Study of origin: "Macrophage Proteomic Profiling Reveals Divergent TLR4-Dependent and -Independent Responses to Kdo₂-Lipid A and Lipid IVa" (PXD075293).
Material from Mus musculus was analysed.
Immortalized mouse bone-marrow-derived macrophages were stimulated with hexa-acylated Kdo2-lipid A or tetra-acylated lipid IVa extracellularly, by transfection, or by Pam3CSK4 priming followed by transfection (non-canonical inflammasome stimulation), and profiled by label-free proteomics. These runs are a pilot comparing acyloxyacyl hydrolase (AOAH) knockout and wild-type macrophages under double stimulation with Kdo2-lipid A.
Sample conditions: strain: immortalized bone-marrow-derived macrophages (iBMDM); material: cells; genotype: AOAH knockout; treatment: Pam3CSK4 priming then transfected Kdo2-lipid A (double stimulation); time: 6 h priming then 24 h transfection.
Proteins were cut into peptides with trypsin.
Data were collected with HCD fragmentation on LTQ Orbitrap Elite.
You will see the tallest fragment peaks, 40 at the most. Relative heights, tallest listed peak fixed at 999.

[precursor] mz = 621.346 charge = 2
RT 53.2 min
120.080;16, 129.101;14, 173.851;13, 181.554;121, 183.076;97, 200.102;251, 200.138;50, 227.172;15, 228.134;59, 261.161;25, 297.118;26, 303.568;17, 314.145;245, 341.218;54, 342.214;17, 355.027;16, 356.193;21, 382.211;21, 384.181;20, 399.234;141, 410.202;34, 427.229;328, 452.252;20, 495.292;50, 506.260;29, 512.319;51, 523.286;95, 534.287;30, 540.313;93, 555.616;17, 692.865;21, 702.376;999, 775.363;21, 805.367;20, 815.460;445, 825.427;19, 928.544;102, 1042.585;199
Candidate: AQNIIPASTGAAK (fairly confident, 90%)
Mods: none | Formula: C53H92N16O18 | Calculated mass: 1240.6776 Da | Bonds covered: 5 of 12 | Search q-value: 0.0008 | Neutral mass: 1240.677 Da | Termini: one end was not made by the enzyme
Annotation:
- 534.29: y6+
- 702.38: y8+
- 815.46: y9+
- 928.54: y10+
- 1042.59: y11+
- 200.10: b2+
- 314.15: b3+
- 427.23: b4+
- 540.31: b5+
- 129.10: y1-H2O+
- 200.14: y2-H2O+
- 183.08: b2-NH3+
- 297.12: b3-NH3+
- 410.20: b4-NH3+
- 523.29: b5-NH3+
- 399.23: a4+
- 512.32: a5+
- 228.13: int. NI
- 341.22: int. NII
- 356.19: int. QNI